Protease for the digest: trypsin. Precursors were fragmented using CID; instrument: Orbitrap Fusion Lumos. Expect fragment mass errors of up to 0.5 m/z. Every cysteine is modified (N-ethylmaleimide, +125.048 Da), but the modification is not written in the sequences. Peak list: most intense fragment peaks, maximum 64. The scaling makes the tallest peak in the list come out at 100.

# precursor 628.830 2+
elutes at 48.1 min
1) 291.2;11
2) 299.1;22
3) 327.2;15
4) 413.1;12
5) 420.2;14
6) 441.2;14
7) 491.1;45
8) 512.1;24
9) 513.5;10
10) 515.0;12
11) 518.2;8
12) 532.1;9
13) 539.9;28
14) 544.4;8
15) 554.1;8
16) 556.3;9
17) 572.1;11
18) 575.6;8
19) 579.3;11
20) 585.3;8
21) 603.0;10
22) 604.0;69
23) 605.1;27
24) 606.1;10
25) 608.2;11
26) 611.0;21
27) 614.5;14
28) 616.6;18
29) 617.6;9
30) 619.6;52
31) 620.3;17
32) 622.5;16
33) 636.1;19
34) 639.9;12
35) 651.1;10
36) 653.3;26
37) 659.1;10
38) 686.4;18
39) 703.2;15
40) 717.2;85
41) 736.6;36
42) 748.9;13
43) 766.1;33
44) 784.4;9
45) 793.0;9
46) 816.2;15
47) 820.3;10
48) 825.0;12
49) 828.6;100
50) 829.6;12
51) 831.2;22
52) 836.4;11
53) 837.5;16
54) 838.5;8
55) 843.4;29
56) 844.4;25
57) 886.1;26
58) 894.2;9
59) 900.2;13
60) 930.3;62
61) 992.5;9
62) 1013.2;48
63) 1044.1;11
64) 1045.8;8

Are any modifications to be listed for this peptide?
Negative.

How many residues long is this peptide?
11 residues in total.

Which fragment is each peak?
  299.1 a2+
  413.1 a3+
  420.2 y4+
  441.2 b3+
  491.1 y5+
  512.1 a4+
  539.9 b4+
  604.0 y6+
  605.1 y6+ isotope
  619.6 precursor-H2O++
  636.1 b5-NH3+
  653.3 b5+
  717.2 y7+
  766.1 b6+
  816.2 y8+
  820.3 b7-NH3+
  837.5 b7+
  838.5 b7+ isotope
  930.3 y9+

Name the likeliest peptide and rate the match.
YYNVLLAESGK
ID confidence: 99%

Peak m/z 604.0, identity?
At m/z 604.0 the ion is y6+, which denotes the last 6 residues (LAESGK), charge 1+.

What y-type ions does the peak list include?
y4, y5, y6, y7, y8 and y9.